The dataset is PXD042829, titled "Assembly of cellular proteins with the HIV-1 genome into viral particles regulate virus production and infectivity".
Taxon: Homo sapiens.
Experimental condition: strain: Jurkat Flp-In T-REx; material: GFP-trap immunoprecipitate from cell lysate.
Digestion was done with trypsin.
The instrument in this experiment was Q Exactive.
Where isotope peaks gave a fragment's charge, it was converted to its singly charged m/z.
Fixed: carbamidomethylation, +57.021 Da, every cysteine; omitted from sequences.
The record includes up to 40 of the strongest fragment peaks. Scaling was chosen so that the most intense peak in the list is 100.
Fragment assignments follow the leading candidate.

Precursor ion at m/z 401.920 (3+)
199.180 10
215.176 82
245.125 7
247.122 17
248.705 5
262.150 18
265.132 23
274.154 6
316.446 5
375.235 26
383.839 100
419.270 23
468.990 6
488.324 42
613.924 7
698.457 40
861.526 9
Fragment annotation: 262.15 y2, 375.24 y3, 488.32 y4, 698.46 y6, 861.53 y7, 245.13 y2-NH3
Candidates:
1. ITKYPLLISR [confident]
Modified residues: none | Formula: C57H98N14O14 | Explained intensity: 33% | Bond coverage: 5 of 9 | Protein match: Rho guanine nucleotide exchange factor 2 (ARHGEF2, Q92974) | Taxon: Homo sapiens